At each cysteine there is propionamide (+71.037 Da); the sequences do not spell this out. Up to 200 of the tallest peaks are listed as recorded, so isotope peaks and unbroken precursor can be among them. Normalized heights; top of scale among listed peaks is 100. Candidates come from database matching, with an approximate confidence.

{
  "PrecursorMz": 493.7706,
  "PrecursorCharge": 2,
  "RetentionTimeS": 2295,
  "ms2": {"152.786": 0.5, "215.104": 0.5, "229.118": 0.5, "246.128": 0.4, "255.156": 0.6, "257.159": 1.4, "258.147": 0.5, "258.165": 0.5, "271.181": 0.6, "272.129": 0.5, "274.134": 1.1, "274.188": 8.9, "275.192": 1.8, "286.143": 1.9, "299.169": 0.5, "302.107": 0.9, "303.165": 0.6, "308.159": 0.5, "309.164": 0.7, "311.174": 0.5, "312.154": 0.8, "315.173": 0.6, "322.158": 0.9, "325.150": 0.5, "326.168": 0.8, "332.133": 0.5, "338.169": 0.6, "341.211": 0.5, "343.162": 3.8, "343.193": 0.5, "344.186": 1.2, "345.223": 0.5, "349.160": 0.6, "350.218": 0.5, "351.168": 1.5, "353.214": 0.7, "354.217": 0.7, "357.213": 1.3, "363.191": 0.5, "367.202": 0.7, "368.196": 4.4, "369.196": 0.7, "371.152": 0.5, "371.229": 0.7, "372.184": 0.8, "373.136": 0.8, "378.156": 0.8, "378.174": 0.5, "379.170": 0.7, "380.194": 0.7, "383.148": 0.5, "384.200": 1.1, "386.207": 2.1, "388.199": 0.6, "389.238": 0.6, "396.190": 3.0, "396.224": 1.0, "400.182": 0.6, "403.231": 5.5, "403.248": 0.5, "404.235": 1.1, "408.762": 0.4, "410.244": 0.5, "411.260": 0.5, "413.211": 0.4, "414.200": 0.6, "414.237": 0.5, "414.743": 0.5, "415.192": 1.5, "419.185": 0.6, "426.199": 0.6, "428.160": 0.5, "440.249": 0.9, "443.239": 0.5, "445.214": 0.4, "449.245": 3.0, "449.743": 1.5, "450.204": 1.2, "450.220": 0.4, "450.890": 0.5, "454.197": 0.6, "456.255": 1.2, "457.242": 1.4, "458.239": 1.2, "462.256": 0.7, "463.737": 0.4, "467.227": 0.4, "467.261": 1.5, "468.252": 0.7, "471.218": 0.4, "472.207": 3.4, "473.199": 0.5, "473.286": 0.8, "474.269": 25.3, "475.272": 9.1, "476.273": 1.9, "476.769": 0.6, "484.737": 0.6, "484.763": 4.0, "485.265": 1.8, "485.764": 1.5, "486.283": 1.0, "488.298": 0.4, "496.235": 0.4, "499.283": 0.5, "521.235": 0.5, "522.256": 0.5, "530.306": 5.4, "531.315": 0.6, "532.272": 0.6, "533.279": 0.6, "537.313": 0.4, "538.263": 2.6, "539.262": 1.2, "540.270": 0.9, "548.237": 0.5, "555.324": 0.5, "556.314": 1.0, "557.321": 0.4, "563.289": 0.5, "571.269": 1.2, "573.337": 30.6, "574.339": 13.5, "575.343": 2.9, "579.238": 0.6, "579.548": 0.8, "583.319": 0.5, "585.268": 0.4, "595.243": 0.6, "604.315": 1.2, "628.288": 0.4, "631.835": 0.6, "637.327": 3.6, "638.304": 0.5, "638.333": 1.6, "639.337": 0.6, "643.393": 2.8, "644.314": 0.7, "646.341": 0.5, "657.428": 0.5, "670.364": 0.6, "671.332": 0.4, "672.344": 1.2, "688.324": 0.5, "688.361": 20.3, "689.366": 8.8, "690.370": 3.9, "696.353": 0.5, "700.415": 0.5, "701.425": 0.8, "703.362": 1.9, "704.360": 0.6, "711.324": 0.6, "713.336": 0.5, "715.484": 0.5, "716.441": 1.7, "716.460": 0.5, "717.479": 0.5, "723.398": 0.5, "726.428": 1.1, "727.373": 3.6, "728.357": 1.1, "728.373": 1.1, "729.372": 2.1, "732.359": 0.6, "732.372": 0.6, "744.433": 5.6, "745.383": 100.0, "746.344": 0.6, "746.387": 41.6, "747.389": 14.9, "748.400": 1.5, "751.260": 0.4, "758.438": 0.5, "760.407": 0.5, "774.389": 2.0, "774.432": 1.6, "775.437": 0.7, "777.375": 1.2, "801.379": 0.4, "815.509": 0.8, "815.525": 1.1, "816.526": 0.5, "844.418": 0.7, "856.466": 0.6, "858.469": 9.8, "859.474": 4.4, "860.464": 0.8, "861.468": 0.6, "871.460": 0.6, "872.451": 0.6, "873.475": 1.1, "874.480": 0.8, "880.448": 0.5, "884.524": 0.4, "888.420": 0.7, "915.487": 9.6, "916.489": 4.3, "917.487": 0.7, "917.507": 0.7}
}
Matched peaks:
274.19  y2
403.23  y3
474.27  y4
573.34  y5
688.36  y6
745.38  y7
858.47  y8
915.49  y9
299.17  b4
414.20  b5
713.34  b8
257.16  y2-NH3
386.21  y3-NH3
456.26  y4-H2O
457.24  y4-NH3
555.32  y5-H2O
556.31  y5-NH3
670.36  y6-H2O
671.33  y6-NH3
727.37  y7-H2O
728.36  y7-NH3
449.25  y9-H2O²⁺
396.19  b5-H2O
484.76  prec-H2O²⁺
215.10  int DV
229.12  int EV
286.14  int LGD
343.16  int GLGD
258.17  y2-NH3 isotope
275.19  y2 isotope
404.24  y3 isotope
449.74  y9-H2O²⁺ isotope
475.27  y4 isotope
476.27  y4 2nd isotope
485.27  prec-H2O²⁺ isotope
485.76  prec-H2O²⁺ 2nd isotope
557.32  y5-NH3 isotope
574.34  y5 isotope
575.34  y5 2nd isotope
689.37  y6 isotope
690.37  y6 2nd isotope
728.37  y7-H2O isotope
746.39  y7 isotope
747.39  y7 2nd isotope
859.47  y8 isotope
916.49  y9 isotope
917.49  y9 2nd isotope
Leading candidate: AGLGDVAEVR
How sure: 99%
Could also be: -
PTMs: none; Elemental formula: C41H71N13O15; Calculated mass: 985.5193 Da; From protein: Glycogen phosphorylase, brain form (PYGB, P11216); Position in protein: 20-29; Protein's organism: Homo sapiens; Specificity: one end was not made by the enzyme; Order taken from the database: V9-R10

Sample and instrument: Organism: Homo sapiens. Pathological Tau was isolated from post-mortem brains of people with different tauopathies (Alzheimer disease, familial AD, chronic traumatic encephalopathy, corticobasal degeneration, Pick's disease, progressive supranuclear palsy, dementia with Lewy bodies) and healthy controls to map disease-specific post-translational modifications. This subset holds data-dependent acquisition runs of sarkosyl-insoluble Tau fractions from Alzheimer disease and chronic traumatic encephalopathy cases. Sample details: material: cerebral cortex; clinical group: Alzheimer disease; extract: sarkosyl-insoluble fraction. Proteins were cut into peptides with trypsin. MS instrument: timsTOF Pro.